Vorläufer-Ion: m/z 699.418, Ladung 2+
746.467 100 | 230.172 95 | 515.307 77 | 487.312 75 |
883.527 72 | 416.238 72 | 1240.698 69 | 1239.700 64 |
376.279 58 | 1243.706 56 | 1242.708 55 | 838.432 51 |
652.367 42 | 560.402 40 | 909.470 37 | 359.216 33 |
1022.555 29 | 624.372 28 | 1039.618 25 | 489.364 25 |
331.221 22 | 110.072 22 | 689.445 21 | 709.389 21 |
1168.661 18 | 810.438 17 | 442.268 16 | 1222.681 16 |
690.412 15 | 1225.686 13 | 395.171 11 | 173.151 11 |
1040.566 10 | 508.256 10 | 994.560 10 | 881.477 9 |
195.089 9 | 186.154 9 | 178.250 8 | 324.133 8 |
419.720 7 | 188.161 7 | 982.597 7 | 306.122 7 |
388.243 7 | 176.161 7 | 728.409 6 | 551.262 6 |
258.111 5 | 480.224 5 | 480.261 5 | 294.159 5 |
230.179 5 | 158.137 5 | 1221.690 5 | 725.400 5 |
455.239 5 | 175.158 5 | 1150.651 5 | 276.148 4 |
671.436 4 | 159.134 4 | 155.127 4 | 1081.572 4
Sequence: (tmt)-EGVHGEALK(tmt), very strong
Modifications: a TMT 6/10/11-plex tag on the N-terminus and a TMT 6/10/11-plex tag on K9
Calculated mass: 1396.8080 Da
Share of listed intensity explained: 72%
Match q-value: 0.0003
Species: Desulfitobacterium hafniense
Order taken from the database: none
Peak identities: 110.072 imm(H), 195.089 internal-HG, 230.172 tag ion, 258.111 internal-GEA, 294.159 internal-GVH, 306.122 internal-HGE-H2O, 324.133 internal-HGE, 331.221 a1, 359.216 b1, 376.279 y1, 388.243 a2, 395.171 internal-HGEA, 416.238 b2, 419.720 b6++, 442.268 y6++, 455.239 b7++, 487.312 a3, 489.364 y2, 515.307 b3, 560.402 y3, 624.372 a4, 652.367 b4, 671.436 y4-H2O, 689.445 y4, 690.412 precursor-H2O++, 709.389 b5, 746.467 y5, 810.438 a6, 838.432 b6, 881.477 a7, 883.527 y6, 909.470 b7, 982.597 y7, 994.560 a8, 1022.555 b8, 1039.618 y8

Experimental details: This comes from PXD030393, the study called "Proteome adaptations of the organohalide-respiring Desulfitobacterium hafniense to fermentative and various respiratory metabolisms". Sample: Desulfitobacterium hafniense DCB-2. Sample details: strain: DCB-2; material: cells; extract: OFF-Gel peptide fraction; fraction: 05. The proteins underwent trypsin digestion. The peptide ions were fragmented by HCD; the mass spectrometer was Orbitrap Fusion Lumos.